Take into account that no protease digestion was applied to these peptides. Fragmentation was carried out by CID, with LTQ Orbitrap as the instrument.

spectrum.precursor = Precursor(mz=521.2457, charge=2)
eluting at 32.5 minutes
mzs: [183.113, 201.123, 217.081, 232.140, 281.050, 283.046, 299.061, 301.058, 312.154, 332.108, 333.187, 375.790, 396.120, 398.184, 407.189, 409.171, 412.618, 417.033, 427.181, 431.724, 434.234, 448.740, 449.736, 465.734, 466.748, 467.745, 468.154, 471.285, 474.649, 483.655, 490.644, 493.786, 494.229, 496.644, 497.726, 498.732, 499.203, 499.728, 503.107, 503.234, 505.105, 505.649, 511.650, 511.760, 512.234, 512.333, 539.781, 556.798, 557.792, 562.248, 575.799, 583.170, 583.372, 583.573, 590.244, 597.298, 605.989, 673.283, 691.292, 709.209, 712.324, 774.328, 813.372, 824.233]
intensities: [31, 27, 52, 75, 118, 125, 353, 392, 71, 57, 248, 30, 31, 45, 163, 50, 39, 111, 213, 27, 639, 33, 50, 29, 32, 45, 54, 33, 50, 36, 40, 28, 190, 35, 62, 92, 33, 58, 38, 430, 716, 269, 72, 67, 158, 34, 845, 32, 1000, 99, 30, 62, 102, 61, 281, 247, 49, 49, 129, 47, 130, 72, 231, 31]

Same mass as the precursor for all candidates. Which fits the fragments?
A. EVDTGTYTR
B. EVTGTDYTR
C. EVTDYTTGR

Candidate C.

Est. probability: 99%
Fragment annotation:
434.23,y4
590.24,b5-H2O
333.19,y3
597.30,y5
813.37,y7
427.18,b4-H2O
407.19,y7 2+
512.23,precursor-H2O 2+
712.32,y6
691.29,b6-H2O
232.14,y2
312.15,b3-H2O
398.18,y7-H2O 2+
201.12,a2